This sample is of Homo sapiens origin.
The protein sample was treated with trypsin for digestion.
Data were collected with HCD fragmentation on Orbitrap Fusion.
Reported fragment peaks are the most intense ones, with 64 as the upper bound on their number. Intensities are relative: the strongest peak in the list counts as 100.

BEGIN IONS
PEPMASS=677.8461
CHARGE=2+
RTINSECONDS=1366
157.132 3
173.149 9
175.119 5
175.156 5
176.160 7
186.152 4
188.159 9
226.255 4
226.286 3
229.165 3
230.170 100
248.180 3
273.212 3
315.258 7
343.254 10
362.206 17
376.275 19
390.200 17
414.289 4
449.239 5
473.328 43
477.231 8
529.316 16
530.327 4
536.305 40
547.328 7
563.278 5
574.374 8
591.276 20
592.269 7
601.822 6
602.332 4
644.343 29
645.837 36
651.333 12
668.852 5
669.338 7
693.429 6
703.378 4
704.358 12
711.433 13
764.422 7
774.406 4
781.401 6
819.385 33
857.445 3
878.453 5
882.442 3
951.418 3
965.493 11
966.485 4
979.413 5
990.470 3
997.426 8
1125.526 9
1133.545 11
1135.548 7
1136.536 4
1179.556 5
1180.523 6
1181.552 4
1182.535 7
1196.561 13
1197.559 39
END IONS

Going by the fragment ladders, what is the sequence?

The precursor is at m/z 677.8461, its charge is 2+, and its neutral mass is 1353.678 Da.

In the y series, reading runs from the C-terminus and begins at water plus a proton (19.018):
y1 376.275: +357.257 = K(+229.16)
y2 536.305: +160.030 = C(+57.02)
y3 651.333: +115.028 = D
y4 764.422: +113.089 = L/I
y5 878.453: +114.031 = N
y6 965.493: +87.040 = S
MH+ minus the last y ion: 389.19 = C(+57.02) with the terminal +229.16

Start at 1.007 (a proton) and follow the b series from the N-terminus:
b1 390.200: +389.193 = C(+57.02) with the terminal +229.16
b2 477.231: +87.031 = S
b3 591.276: +114.045 = N
b4 704.358: +113.082 = L/I
b5 819.385: +115.027 = D
b6 979.413: +160.028 = C(+57.02)
Between the last b ion and the whole peptide (MH+ - H2O): 357.26 = K(+229.16)

The peptide that matches is (+229.16)-C(+57.02)SNIDC(+57.02)K(+229.16), with a calculated mass of 1353.679 Da. The steps do not tell L from I, so the letters chosen there are not shown by the ladders.

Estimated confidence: high, 99%
Peak annotations:
376.28: y(1)
536.31: y(2)
651.33: y(3)
764.42: y(4)
878.45: y(5)
965.49: y(6)
390.20: b(1)
477.23: b(2)
591.28: b(3)
704.36: b(4)
819.39: b(5)
979.41: b(6)
362.21: a(1)
449.24: a(2)
563.28: a(3)
951.42: a(6)
669.34: precursor-NH3^2
230.17: whole tag